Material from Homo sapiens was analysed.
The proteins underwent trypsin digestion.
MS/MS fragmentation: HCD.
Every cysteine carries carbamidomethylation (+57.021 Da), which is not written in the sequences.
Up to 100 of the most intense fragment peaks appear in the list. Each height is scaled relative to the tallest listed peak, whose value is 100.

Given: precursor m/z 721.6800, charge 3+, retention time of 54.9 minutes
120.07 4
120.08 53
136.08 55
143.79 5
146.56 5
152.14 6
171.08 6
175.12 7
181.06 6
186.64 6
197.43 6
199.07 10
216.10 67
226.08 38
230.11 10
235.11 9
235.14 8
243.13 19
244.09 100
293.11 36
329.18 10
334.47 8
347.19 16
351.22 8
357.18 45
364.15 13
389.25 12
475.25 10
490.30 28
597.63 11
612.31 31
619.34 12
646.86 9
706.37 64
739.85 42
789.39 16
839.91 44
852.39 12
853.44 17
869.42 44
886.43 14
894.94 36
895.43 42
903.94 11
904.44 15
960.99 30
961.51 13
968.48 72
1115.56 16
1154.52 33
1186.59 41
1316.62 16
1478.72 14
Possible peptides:
1. NELQTVYEAFVQQ[Deamidated]HQAEK [70%]
2. NELQTVYEAFVQ[Deamidated]QHQAEK [15%]
Protein: Microtubule-associated tumor suppressor 1 (MTUS1, Q9ULD2); Protein positions: 983-1000
Fragment matches (top candidate): 347.19 [y3]; 475.25 [y4]; 612.31 [y5]; 869.42 [y7]; 968.48 [y8]; 1115.56 [y9]; 1186.59 [y10]; 739.85 [y12(2+)]; 789.39 [y13(2+)]; 839.91 [y14(2+)]; 903.94 [y15(2+)]; 244.09 [b2]; 357.18 [b3]; 852.39 [y7-NH3]; 894.94 [y15-H2O(2+)]; 895.43 [y15-NH3(2+)]; 226.08 [b2-H2O]; 216.10 [a2]; 329.18 [a3]; 230.11 [int QT]; 243.13 [int EL]; 293.11 [int YE]; 364.15 [int YEA]; 120.08 [imm F]; 136.08 [imm Y]; 904.44 [y15(2+) isotope]